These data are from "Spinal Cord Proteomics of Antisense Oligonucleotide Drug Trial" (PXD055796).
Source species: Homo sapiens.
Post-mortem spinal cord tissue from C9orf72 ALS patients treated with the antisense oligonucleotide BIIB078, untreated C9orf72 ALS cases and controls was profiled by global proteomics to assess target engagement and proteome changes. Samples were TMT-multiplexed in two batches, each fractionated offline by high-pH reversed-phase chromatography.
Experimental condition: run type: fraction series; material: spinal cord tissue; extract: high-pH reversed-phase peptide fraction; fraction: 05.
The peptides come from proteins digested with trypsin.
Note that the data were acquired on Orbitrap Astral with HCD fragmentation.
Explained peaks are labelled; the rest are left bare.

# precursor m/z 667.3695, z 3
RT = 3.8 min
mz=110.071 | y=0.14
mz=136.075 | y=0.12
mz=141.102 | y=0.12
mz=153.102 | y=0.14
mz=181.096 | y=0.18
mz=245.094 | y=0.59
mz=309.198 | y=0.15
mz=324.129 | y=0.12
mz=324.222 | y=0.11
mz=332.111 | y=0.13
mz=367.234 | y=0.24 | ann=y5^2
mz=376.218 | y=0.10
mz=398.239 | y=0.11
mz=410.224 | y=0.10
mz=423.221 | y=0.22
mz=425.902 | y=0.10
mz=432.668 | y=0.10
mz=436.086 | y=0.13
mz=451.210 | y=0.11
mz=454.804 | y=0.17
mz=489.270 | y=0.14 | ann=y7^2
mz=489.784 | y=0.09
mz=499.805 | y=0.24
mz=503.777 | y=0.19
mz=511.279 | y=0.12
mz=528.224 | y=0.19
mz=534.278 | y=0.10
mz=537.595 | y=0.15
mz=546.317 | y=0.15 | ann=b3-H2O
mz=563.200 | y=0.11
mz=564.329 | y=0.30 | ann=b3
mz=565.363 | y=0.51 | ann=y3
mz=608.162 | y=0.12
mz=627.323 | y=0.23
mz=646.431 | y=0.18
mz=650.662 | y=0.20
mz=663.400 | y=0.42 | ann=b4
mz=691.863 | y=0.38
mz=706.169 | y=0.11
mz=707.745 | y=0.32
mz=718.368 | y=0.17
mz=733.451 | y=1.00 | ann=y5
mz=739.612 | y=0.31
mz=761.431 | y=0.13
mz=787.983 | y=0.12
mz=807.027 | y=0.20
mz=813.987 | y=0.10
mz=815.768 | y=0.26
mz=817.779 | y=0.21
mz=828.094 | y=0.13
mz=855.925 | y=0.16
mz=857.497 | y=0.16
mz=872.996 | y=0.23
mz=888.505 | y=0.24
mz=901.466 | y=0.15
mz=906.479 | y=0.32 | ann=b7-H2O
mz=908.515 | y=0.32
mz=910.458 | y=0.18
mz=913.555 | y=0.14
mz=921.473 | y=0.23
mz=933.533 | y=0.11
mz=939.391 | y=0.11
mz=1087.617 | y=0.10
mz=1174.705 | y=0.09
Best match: [+304.2071]-SATVSSSVPM[+15.9949]PAGGK[+304.2071]
ID confidence: fairly confident
Matched intensity: 25%; Bonds covered: 5 of 14; Species: Homo sapiens; Residues the ladder does not order: S1-T3, S5-V8, P9-M10, P11-A12, G13-K15